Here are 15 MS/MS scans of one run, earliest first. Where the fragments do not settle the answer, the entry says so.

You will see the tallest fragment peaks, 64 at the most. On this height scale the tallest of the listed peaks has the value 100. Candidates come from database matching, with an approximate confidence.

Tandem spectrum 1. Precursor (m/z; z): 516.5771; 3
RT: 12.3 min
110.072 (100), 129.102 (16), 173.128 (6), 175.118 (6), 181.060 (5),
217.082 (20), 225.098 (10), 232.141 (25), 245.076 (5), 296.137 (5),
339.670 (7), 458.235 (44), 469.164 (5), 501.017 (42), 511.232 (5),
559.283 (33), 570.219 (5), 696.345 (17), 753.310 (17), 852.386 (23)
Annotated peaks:
y1 +R 175.118
y2 +G 232.141
y4 +PE 458.235
y5 +T 559.283
y6 +H 696.345
b2 +DE 245.076
b4 +SH 469.164
b7 +AVN 753.310
b8 +V 852.386
y6-18^2+ 339.670
a2 217.082
internal SH 225.098
internal SHA 296.137
imm. H 110.072
Interpretation: DESHAVNVHTPEGR
Confidence in the match: very strong, 99%
Other possibilities: -
Matched intensity: 80%; Cleavages seen: 8 of 13; From protein: 2-dehydro-3-deoxygluconokinase (CCNA_01110, A0A0H3C5K3); Species: Caulobacter vibrioides; Observed mass: 1546.709 Da

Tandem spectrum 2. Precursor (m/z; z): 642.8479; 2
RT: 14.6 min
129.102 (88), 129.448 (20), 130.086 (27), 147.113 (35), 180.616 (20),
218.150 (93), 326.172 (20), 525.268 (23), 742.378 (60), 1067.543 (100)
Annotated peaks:
y1 +K 147.113
y2 +A 218.150
b7 742.378
b10 +PLD 1067.543
y1-18 129.102
y1-17 130.086
b10-18^2+ 525.268
internal PLD 326.172
Interpretation: VRANAETPLDAK
Confidence in the match: strong, 90%
Other possibilities: -
Matched intensity: 92%; Cleavages seen: 3 of 11; From protein: Pyruvate, phosphate dikinase (CCNA_01538, A0A0H3C7L8); Species: Caulobacter vibrioides; Observed mass: 1283.681 Da

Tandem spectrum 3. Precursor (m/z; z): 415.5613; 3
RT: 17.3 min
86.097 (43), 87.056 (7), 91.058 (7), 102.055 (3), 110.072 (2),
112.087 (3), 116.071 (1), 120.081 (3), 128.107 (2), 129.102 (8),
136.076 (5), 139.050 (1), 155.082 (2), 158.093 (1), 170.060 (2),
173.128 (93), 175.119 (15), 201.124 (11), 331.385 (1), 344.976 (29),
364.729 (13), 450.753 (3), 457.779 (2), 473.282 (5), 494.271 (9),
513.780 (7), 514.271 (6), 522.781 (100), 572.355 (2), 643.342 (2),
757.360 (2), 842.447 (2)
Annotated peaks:
y1 +R 175.119
y4 +ANL 473.282
y5 +V 572.355
y6^2+ +R 364.729
y8^2+ +GD 450.753
y9^2+ +S 494.271
y10^2+ +G 522.781
b2 +SL 201.124
y1-17 158.093
y10-18^2+ 513.780
y10-17^2+ 514.271
a2 173.128
imm. L/I 86.097
imm. N 87.056
imm. R-17 112.087
Interpretation: SLGSGDRVANLR
Confidence in the match: very strong, 99%
Other possibilities: -
Matched intensity: 81%; Cleavages seen: 7 of 11; From protein: Single-stranded DNA-binding protein (ssb, Q9A894); Species: Caulobacter vibrioides; Observed mass: 1243.662 Da

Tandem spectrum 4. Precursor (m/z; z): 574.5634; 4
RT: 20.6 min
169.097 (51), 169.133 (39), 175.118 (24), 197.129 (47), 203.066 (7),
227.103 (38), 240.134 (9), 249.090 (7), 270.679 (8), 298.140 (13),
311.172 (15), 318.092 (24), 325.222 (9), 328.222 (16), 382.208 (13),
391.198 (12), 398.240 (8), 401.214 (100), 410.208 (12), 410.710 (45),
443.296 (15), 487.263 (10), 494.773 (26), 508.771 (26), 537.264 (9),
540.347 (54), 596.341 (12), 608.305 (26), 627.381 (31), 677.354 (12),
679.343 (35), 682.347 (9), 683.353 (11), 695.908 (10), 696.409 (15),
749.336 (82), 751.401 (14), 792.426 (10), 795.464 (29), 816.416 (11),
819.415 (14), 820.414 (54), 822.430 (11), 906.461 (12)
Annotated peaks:
y4 443.296
y5 +P 540.347
y5^2+ 270.679
y6 +S 627.381
y8 +PA 795.464
y8^2+ 398.240
y14^2+ 695.908
b2 +AP 169.097
b3 +E 298.140
b6 +PAA 537.264
b7 +A 608.305
b8 +A 679.343
b15-18^2+ 677.354
internal PAA 240.134
internal PAAA 311.172
internal PVK 325.222
internal PAAAA 382.208
internal PVKAAE 596.341
y14^2+ isotope 696.409
Interpretation: APEPAAAAPEPVKAAEPASPPKAK
Confidence in the match: strong, 90%
Other possibilities: -
Matched intensity: 36%; Cleavages seen: 10 of 23; From protein: Esterase lipase family protein FzeB (fzeB, A0A0H3CDE1); Species: Caulobacter vibrioides; Observed mass: 2294.224 Da

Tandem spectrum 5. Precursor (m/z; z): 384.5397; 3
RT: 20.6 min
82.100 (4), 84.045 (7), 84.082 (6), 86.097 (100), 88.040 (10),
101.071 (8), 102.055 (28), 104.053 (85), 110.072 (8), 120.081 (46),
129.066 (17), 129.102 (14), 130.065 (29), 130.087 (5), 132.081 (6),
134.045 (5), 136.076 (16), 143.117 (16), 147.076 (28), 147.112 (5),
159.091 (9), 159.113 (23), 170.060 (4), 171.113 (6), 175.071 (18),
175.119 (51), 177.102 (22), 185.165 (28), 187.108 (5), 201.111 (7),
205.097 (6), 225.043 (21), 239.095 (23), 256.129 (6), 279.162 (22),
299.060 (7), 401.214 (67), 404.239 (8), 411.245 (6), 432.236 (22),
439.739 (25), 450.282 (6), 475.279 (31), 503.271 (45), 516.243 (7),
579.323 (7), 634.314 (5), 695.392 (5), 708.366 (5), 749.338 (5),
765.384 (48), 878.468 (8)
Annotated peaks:
y1 +K 147.112
y3 +FR 450.282
y4 +E 579.323
y5 +E 708.366
y6 +G 765.384
y7 +I 878.468
y7^2+ 439.739
b2 +SS 175.071
y1-18 129.102
y1-17 130.087
b3-18 256.129
a2 147.076
imm. E-18 84.045
imm. K-17 84.082
imm. L/I 86.097
imm. E 102.055
imm. F 120.081
Interpretation: SSVIGEEFRK
Confidence in the match: very strong, 99%
Other possibilities: -
Matched intensity: 36%; Cleavages seen: 7 of 9; From protein: D-xylonate dehydratase (xylD, Q9A9Z2); Species: Caulobacter vibrioides; Observed mass: 1150.597 Da
Probable second peptide in the scan: RGFAAMDPER (3+), giving y1 175.119, y3 401.214, b4 432.236, b5 503.271, y4 516.243, b6 634.314, b7 749.338

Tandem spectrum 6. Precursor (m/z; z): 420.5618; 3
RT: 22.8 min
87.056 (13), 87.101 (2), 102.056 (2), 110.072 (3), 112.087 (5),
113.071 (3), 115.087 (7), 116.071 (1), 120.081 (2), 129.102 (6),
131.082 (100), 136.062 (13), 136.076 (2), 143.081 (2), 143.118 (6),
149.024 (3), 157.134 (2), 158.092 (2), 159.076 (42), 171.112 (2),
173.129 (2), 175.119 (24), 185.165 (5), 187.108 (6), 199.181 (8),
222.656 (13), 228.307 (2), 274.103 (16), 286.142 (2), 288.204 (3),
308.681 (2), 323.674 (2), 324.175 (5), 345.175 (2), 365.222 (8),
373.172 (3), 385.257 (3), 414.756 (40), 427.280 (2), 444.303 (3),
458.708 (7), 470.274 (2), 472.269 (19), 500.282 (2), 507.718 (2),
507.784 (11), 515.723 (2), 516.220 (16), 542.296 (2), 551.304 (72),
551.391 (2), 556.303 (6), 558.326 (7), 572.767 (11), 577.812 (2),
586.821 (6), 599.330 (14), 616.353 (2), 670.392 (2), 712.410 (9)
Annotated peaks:
y1 +R 175.119
y2 +L 288.204
y3 +R 444.303
y3^2+ 222.656
y5 +GD 616.353
y5^2+ 308.681
y6^2+ +I 365.222
y7^2+ +V 414.756
y8^2+ +D 472.269
y9^2+ +A 507.784
y10^2+ +S 551.304
y11^2+ +A 586.821
b2 +SA 159.076
y1-17 158.092
y3-17 427.280
y5-17 599.330
y6-17 712.410
y11-18^2+ 577.812
a2 131.082
internal IG-28 143.118
internal IG 171.112
internal SAD 274.103
internal ADV 286.142
internal SADV 373.172
imm. R-17 112.087
Interpretation: SASADVIGDRLR
Confidence in the match: very strong, 99%
Other possibilities: -
Matched intensity: 72%; Cleavages seen: 10 of 11; From protein: GDP-mannose 4,6-dehydratase (gmd, H7C7I0); Species: Caulobacter vibrioides; Observed mass: 1258.664 Da

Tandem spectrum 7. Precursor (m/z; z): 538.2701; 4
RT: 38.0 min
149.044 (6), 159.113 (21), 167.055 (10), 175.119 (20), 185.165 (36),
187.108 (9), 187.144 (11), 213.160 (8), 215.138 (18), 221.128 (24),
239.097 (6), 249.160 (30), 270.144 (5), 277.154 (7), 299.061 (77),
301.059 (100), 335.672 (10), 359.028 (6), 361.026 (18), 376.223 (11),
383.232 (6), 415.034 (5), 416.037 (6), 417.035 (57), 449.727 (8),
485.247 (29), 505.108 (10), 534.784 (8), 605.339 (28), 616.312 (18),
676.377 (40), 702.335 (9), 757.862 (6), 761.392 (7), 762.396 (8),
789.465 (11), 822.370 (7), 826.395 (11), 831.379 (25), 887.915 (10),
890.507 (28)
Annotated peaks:
y1 +R 175.119
y5^2+ 335.672
y7^2+ +LD 449.727
y8^2+ +A 485.247
y9^2+ +V 534.784
y10^2+ +Y 616.312
y12^2+ +GD 702.335
y14^2+ +EE 831.379
y15^2+ +L 887.915
b2 +VI 213.160
b3 +Y 376.223
y14-18^2+ 822.370
a2 185.165
Interpretation: VIYLEEGDYVALDHDSRR
Confidence in the match: very strong, 99%
Other possibilities: -
Matched intensity: 26%; Cleavages seen: 10 of 17; From protein: Glutamine--fructose-6-phosphate aminotransferase [isomerizing] (glmS, Q9ABV2); Species: Caulobacter vibrioides; Observed mass: 2149.051 Da

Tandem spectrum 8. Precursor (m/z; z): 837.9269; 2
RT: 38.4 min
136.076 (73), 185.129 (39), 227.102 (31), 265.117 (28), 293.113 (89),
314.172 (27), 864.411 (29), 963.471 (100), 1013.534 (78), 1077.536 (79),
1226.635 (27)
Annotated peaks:
y7 864.411
y9 +NV 1077.536
b2 +LA 185.129
b3 +E 314.172
y9-64 1013.534
Interpretation: LAEANVNVDM(ox)IVQSR
Confidence in the match: strong, 90%
Other possibilities: -
Matched intensity: 42%; Cleavages seen: 4 of 14; From protein: Aspartokinase (CCNA_00886, A0A0H3C6R1); Species: Caulobacter vibrioides; Observed mass: 1673.839 Da

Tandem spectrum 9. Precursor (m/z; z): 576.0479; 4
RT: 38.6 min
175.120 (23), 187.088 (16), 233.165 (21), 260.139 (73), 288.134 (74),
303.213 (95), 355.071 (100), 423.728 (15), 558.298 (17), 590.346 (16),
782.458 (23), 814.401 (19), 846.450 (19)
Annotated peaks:
y1 +R 175.120
y2 +K 303.213
y7 846.450
y7^2+ 423.728
b2 +TW 288.134
a2 260.139
Interpretation: TWIFKGEVLEHDPM(ox)ALDKR
Confidence in the match: weak, 60%
Other possibilities: something unlisted (weak, 40%)
Observed mass: 2300.162 Da

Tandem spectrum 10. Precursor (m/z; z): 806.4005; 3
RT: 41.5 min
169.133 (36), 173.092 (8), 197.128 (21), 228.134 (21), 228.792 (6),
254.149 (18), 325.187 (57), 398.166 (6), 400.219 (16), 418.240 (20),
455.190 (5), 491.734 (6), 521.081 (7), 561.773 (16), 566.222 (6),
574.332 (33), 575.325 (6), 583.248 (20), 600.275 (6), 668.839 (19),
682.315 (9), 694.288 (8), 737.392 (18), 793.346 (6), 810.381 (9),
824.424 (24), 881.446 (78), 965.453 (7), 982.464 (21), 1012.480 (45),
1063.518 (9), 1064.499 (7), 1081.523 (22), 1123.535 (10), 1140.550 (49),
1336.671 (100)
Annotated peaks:
y4 418.240
y6 +GV 574.332
y7 +Y 737.392
y8 +S 824.424
y9 +G 881.446
y10 +M 1012.480
y11 +Q 1140.550
y13 +PV 1336.671
y13^2+ 668.839
b2 +AT 173.092
b4 +VQ 400.219
b10 982.464
b11 +V 1081.523
y11-17 1123.535
y11-18^2+ 561.773
b3-18 254.149
b11-18 1063.518
b11-17 1064.499
internal VP-28 169.133
internal VP 197.128
internal VQ 228.134
internal QVP 325.187
internal QGPD 398.166
Interpretation: ATVQGPDGQQVPVQMGSYGVGVSR
Confidence in the match: strong, 90%
Other possibilities: -
Matched intensity: 87%; Cleavages seen: 11 of 23; From protein: Proline--tRNA ligase (proS, B8GWT1); Species: Caulobacter vibrioides; Observed mass: 2416.180 Da

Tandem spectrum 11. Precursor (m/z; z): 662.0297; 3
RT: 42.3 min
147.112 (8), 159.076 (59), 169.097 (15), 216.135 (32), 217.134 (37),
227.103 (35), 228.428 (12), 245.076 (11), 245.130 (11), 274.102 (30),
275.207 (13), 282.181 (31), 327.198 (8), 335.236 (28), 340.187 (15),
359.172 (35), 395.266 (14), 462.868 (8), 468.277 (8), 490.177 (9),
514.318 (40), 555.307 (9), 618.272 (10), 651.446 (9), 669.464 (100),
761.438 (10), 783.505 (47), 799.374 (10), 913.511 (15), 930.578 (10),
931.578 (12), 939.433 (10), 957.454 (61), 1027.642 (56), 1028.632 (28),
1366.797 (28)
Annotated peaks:
y1 +K 147.112
y2 +K 275.207
y6 669.464
y6^2+ 335.236
y7 +N 783.505
y8 +F 930.578
y9^2+ +P 514.318
y12 +PEL 1366.797
y16^2+ 913.511
b2 +SA 159.076
b3 +D 274.102
b5 +ES 490.177
b6 +K 618.272
b9 +PEL 957.454
b9-18 939.433
internal PA 169.097
internal SK 216.135
internal PF-28 217.134
internal PE 227.103
internal DE 245.076
internal PF 245.130
internal PAL 282.181
internal PEL 340.187
internal PFN 359.172
internal PALL 395.266
internal KPEL 468.277
y8 isotope 931.578
Interpretation: SADESKPELPFNPALLKK
Confidence in the match: very strong, 99%
Other possibilities: -
Matched intensity: 83%; Cleavages seen: 10 of 17; From protein: DNA-directed RNA polymerase subunit alpha (rpoA, B8H4F8); Species: Caulobacter vibrioides; Observed mass: 1983.067 Da

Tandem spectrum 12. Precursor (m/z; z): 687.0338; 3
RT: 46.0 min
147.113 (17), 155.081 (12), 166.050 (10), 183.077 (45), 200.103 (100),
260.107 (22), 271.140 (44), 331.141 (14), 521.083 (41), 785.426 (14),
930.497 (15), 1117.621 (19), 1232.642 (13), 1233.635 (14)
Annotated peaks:
y1 +K 147.113
y12 1117.621
y13 +D 1232.642
y19^2+ 930.497
b2 +AQ 200.103
b3 +A 271.140
y16-17^2+ 785.426
b2-17 183.077
internal MQ 260.107
internal AMQ 331.141
y13 isotope 1233.635
Interpretation: AQAAMQLIDSGSAKDLAAAVK
Confidence in the match: strong, 90%
Other possibilities: -
Matched intensity: 83%; Cleavages seen: 5 of 20; From protein: Conserved hypothetical membrane protein (CCNA_01724, A0A0H3C8N5); Species: Caulobacter vibrioides; Observed mass: 2058.080 Da

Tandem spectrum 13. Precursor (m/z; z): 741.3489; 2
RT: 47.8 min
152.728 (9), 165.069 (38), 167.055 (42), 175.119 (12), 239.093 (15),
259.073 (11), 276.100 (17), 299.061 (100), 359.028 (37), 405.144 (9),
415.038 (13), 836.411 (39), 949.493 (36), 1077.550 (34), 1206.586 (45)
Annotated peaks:
y1 +R 175.119
y7 836.411
y8 +L 949.493
y10 +GA 1077.550
y11 +E 1206.586
b2 +M(ox)Q 276.100
b3 +E 405.144
b2-17 259.073
Interpretation: M(ox)QEGALSLMQMAR
Confidence in the match: strong, 90%
Other possibilities: -
Matched intensity: 44%; Cleavages seen: 5 of 12; From protein: Acetyl-coenzyme A carboxylase carboxyl transferase subunit beta (accD, B8H660); Species: Caulobacter vibrioides; Observed mass: 1480.683 Da

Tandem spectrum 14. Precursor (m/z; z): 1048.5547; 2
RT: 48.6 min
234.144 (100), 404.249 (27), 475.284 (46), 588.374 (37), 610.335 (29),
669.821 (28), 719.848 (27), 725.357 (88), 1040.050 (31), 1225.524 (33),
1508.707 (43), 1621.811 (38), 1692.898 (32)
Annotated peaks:
y2 +SK 234.144
y4 +GL 404.249
y5 +A 475.284
y6 +I 588.374
b5 610.335
b6 +D 725.357
b12 1225.524
b13^2+ +I 669.821
b15 +VA 1508.707
b16 +I 1621.811
precursor-17^2+ 1040.050
Interpretation: RQPIDDGAEAGDIVAIAGLSK
Confidence in the match: strong, 90%
Other possibilities: -
Matched intensity: 89%; Cleavages seen: 8 of 20; From protein: Large ribosomal subunit assembly factor BipA (bipA, A0A0H3C6J8); Species: Caulobacter vibrioides; Observed mass: 2095.095 Da

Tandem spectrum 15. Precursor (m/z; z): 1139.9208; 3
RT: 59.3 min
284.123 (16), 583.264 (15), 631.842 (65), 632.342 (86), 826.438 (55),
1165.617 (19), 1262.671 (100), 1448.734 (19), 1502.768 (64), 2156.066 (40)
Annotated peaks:
y8 826.438
y11 +PIE 1165.617
y12 +P 1262.671
y12^2+ 631.842
y14 +DA 1448.734
b15 1502.768
b22 2156.066
internal APD 284.123
y12^2+ isotope 632.342
Interpretation: ISYRPGGVTAMIQGAPDALADAPPIEPVSAAPER
Confidence in the match: weak, 60%
Other possibilities: something unlisted (weak, 40%)
Observed mass: 3416.741 Da

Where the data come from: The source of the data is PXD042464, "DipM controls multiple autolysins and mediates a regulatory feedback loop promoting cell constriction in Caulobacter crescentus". Sample source (organism): Caulobacter vibrioides. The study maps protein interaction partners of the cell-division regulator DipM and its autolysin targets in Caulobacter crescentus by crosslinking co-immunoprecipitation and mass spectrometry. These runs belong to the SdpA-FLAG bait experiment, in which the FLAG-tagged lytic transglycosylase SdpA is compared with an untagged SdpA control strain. Experimental condition: strain: NA1000 derivative; material: cells; extract: anti-FLAG co-immunoprecipitation after formaldehyde crosslinking. The peptides result from digestion with trypsin. Instrument: Q Exactive Plus, HCD.